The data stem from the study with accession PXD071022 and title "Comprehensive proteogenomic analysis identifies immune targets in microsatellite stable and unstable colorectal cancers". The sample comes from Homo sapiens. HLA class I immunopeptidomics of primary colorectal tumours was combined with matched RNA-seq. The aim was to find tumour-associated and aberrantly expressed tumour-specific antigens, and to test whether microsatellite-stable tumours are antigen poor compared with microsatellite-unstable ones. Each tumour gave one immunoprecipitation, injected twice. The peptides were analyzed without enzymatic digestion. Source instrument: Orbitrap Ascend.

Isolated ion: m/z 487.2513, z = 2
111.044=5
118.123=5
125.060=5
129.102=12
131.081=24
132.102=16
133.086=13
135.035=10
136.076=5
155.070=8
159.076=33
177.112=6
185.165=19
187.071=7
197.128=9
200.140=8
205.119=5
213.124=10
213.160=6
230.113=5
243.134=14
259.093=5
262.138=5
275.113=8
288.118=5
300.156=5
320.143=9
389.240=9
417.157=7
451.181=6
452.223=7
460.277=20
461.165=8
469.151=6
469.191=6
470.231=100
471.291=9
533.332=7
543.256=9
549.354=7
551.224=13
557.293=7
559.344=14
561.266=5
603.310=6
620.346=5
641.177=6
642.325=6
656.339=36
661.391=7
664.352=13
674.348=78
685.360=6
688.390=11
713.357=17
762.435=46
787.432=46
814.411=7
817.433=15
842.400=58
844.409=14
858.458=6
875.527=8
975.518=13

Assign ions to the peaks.
132.10: y1 +L; 603.31: y5; 674.35: y6 +A; 787.43: y7 +I; 187.07: b2 +DA; 300.16: b3 +I; 642.33: b6 +ARD; 713.36: b7 +A; 842.40: b8 +E; 243.13: y2-H2O; 656.34: y6-H2O; 159.08: a2; 685.36: a7; 814.41: a8

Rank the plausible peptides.
DAIARDAEL [high]

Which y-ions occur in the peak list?
y1, y5, y6 and y7.

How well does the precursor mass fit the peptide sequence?
The theoretical m/z is 487.2511, which gives an error of +0.4 ppm.